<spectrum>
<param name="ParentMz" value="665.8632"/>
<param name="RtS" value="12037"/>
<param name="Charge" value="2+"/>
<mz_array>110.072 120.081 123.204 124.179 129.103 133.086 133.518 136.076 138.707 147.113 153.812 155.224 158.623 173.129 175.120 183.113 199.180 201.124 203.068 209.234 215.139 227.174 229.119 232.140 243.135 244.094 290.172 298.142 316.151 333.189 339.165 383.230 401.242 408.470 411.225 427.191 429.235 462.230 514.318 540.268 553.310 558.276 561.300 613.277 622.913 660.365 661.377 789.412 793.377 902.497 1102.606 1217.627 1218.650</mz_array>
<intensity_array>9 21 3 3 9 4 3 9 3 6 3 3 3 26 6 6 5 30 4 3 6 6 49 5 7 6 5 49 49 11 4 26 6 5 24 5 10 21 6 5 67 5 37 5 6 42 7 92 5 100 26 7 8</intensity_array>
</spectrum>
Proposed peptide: IDSILEVVQ(deam)TGR (confidence 99%)
Matched intensity: 68%
Bonds covered: 11 of 11
Protein's organism: Homo sapiens
Precursor neutral mass: 1329.712 Da
Peaks accounted for: 175.120: y1 +R, 232.140: y2 +G, 333.189: y3 +T, 462.230: y4 +Q(deam), 561.300: y5 +V, 660.365: y6 +V, 789.412: y7 +E, 902.497: y8 +L, 1102.606: y10 +SI, 1217.627: y11 +D, 229.119: b2 +ID, 316.151: b3 +S, 429.235: b4 +I, 298.142: b3-H2O, 411.225: b4-H2O, 201.124: a2, 401.242: a4, 199.180: internal IL-CO, 203.068: internal DS, 215.139: internal LE-CO, 227.174: internal IL, 243.135: internal LE

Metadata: Sample from Homo sapiens. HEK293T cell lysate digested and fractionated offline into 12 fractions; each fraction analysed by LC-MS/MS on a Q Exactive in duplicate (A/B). Sample conditions: strain: HEK293T; material: cells; method: Q Exactive, data-dependent MS/MS. The protease here was trypsin. Fragmentation mode: HCD.